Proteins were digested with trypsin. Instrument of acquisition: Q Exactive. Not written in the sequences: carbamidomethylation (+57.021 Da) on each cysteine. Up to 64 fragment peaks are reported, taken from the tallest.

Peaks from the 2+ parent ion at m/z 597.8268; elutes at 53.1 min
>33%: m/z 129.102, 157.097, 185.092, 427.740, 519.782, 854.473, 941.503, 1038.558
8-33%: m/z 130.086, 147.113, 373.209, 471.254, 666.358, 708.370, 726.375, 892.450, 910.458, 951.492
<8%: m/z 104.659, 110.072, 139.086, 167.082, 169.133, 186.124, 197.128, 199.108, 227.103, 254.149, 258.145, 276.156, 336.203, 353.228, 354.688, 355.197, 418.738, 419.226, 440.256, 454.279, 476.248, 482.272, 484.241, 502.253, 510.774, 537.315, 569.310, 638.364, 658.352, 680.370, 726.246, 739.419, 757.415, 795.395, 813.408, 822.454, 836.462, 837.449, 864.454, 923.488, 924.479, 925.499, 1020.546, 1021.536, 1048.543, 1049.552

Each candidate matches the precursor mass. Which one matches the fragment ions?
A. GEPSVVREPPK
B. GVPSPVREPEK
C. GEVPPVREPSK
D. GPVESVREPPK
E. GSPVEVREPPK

GVPSPVREPEK, listed as B. Matching b and y ions: 5 for A, 16 for B, 4 for C, 8 for D and 7 for E.

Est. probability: 99%
Peak labels: 129.10 = a2; 130.09 = y1-NH3; 139.09 = b2-H2O; 147.11 = y1; 157.10 = b2; 167.08 = internal PS-H2O; 169.13 = internal VP-CO; 185.09 = internal PS; 197.13 = internal VP; 199.11 = internal EP-CO; 227.10 = internal EP; 254.15 = b3; 258.15 = y2-H2O; 276.16 = y2; 353.23 = internal PVR; 355.20 = y3-H2O; 373.21 = y3; 418.74 = y7-H2O(2+); 419.23 = y7-NH3(2+); 427.74 = y7(2+); 471.25 = y8(2+); 482.27 = internal PVRE; 484.24 = y4-H2O; 502.25 = y4; 510.77 = y9-H2O(2+); 519.78 = y9(2+); 537.32 = internal PSPVR; 658.35 = y5; 666.36 = internal PSPVRE; 708.37 = internal PVREPE; 757.42 = y6; 822.45 = b8; 836.46 = y7-H2O; 837.45 = y7-NH3; 854.47 = y7; 923.49 = y8-H2O; 924.48 = y8-NH3; 941.50 = y8; 1020.55 = y9-H2O; 1021.54 = y9-NH3; 1038.56 = y9; 1048.54 = b10; 1049.55 = b10+i